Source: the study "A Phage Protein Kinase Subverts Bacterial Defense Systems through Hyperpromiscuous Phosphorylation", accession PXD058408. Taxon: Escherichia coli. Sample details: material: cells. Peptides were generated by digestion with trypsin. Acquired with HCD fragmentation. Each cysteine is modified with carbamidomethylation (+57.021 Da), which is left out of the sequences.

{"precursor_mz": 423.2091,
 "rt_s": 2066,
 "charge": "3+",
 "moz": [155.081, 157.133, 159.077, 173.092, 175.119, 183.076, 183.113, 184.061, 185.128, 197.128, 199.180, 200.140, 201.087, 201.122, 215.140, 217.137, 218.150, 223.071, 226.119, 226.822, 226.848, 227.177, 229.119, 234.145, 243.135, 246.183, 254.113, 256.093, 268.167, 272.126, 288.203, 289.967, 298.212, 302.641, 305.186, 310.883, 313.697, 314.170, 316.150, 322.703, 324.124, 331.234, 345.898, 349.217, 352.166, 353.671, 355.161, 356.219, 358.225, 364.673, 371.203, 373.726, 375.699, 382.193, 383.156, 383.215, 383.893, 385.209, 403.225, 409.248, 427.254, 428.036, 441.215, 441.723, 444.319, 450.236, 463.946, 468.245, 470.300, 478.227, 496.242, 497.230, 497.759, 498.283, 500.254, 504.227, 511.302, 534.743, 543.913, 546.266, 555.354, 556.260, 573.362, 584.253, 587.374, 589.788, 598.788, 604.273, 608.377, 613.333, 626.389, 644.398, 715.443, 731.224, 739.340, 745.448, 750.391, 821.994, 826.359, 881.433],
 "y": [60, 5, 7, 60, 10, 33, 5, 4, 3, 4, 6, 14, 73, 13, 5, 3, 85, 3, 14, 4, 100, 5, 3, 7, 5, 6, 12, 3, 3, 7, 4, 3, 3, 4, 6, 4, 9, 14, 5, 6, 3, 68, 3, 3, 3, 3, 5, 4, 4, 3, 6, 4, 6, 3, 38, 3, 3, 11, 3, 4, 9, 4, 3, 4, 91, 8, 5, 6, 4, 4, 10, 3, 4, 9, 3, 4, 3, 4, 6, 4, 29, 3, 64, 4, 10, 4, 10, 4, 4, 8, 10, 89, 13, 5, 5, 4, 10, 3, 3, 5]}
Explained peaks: 159.077 is b_2, 234.145 is y_2, 256.093 is b_3-H2O, 371.203 is y_3, 375.699 is y_6++, 441.215 is y_7++, 497.759 is y_8++, 500.254 is y_4, 546.266 is y_9-H2O++, 589.788 is y_10-H2O++, 598.788 is y_10++, 613.333 is y_5, 750.391 is y_6, 881.433 is y_7
Best hit: ASDLMHLEHSK (90%)
Modifications: none; Chemical formula: C53H86N16O18S; Calculated monoisotopic mass: 1266.6027 Da; Explained intensity: 6%; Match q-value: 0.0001; Taxon: Escherichia coli; Order not shown by the fragments: S10-K11
Another precursor seems to contribute: EAAEILAK (2+, m/z 422.74): 201.087 is b_2, 218.150 is y_2, 272.126 is b_3, 331.234 is y_3, 444.319 is y_4, 573.362 is y_5, 644.398 is y_6